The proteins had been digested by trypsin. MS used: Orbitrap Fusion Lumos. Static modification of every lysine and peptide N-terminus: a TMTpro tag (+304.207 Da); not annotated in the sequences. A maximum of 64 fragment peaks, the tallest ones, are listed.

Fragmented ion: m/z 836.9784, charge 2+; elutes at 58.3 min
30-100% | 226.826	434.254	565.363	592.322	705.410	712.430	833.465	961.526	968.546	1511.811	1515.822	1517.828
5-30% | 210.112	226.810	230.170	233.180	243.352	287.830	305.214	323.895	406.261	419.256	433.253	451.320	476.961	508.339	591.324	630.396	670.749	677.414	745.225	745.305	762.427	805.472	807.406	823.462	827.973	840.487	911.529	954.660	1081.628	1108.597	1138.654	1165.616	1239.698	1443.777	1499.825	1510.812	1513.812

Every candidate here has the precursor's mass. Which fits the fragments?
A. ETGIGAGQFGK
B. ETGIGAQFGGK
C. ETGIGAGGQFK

Candidate B.

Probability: 0.99
Assignments: 305.214 whole tag, 406.261 a1, 434.254 b1, 451.320 y1, 508.339 y2, 565.363 y3, 592.322 b3, 677.414 a4, 705.410 b4, 712.430 y4, 762.427 b5, 805.472 a6, 823.462 y5-NH3, 827.973 parent-H2O++, 833.465 b6, 840.487 y5, 911.529 y6, 961.526 b7, 968.546 y7, 1081.628 y8, 1108.597 b8, 1138.654 y9, 1165.616 b9, 1239.698 y10